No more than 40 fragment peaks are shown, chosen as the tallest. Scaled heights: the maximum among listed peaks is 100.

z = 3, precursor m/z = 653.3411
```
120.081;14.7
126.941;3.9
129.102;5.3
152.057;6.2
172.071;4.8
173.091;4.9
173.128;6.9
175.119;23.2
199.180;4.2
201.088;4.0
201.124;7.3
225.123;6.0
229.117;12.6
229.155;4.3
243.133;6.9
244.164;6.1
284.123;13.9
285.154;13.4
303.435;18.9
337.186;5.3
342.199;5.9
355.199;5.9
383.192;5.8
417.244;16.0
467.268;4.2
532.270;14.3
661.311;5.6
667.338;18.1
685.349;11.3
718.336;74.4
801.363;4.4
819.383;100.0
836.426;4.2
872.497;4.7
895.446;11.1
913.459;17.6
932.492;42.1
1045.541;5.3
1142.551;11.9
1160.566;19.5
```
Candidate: EATVGNLIDLLTGEDLER (very high)
Chemical formula: C83H140N22O32
Calculated mass: 1957.0004 Da
Explained intensity: 77%
Cleavages seen: 10 of 17
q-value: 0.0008
Fragment matches:
172.071	int GN
173.091	a2
173.128	int TV-CO
175.119	y1
201.088	b2
201.124	int TV
225.123	int LE-H2O
229.117	int ID
243.133	int LE
284.123	b3-H2O
285.154	int GNL
342.199	int LID
383.192	b4-H2O
417.244	y3
532.270	y4
661.311	y5
667.338	b7-H2O
685.349	b7
718.336	y6
801.363	y7-H2O
819.383	y7
895.446	b9-H2O
913.459	b9
1045.541	y9
1142.551	y10-H2O
1160.566	y10

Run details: Digest: trypsin. Fragmentation = HCD.